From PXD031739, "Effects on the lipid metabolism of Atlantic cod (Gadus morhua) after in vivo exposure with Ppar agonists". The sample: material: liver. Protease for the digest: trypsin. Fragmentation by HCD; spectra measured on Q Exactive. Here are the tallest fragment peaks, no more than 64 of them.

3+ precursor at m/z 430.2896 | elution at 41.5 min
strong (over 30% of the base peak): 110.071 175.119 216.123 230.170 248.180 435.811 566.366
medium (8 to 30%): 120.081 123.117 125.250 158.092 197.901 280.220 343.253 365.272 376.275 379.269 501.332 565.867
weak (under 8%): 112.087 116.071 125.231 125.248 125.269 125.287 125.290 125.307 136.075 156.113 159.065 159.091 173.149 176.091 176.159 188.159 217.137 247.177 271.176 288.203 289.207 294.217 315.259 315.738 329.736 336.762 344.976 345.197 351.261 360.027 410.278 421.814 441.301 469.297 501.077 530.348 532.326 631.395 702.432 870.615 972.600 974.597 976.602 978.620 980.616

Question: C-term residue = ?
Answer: Arginine, symbol R.

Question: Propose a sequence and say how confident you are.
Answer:
  (+229.16)-K(+229.16)AVLMIR (secure)

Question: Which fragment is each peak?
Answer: 175.119 = y1; 288.203 = y2; 532.326 = y4; 631.395 = y5; 702.432 = y6; 294.217 = b1^2; 329.736 = b2^2; 379.269 = b3^2; 870.615 = b4; 435.811 = b4^2; 501.332 = b5^2; 158.092 = y1-NH3; 271.176 = y2-NH3; 112.087 = R-NH3 immonium; 230.170 = intact tag

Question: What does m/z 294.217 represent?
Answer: m/z 294.217, ion b1^2, the first residue (K), charge 2+.

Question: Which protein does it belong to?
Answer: Catenin alpha-1 (ctnna1, A0A8C5A7K3), residues 689 to 695 (shared; other genes: 10).